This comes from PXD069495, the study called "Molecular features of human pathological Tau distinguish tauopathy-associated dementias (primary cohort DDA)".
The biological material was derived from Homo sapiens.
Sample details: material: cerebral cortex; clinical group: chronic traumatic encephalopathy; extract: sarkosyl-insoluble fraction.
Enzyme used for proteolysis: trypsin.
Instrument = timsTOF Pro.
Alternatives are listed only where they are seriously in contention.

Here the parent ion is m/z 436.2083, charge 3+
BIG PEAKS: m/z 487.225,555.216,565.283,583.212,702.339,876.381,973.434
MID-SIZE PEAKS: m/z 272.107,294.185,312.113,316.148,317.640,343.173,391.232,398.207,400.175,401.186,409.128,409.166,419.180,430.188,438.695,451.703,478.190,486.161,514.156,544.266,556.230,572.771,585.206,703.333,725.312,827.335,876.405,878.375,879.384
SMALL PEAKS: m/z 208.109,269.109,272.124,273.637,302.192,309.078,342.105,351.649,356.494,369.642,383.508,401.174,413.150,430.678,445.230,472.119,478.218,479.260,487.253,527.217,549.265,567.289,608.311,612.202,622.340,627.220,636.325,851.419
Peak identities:
m/z 294.185: y2 +FK
m/z 391.232: y3 +P
m/z 565.283: y4 +C(+71.04)
m/z 702.339: y5 +H
m/z 876.381: y6 +C(+71.04)
m/z 438.695: y6^2+
m/z 973.434: y7 +P
m/z 487.225: y7^2+
m/z 430.188: y6-NH3^2+
m/z 409.166: PC(+71.04)H internal
m/z 486.161: C(+71.04)HC(+71.04) internal
m/z 556.230: HC(+71.04)PF internal
m/z 583.212: PC(+71.04)HC(+71.04) internal
m/z 827.335: PC(+71.04)HC(+71.04)PF internal
What it could be:
* YGLPC(+71.04)HC(+71.04)PFK, probability 0.99
Monoisotopic mass: 1305.5998 Da
Precursor error: +2.5 ppm
Explained intensity: 50%
Bond coverage: 6 of 9
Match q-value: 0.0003
Protein's organism: Homo sapiens
Cleavage: one end was not made by the enzyme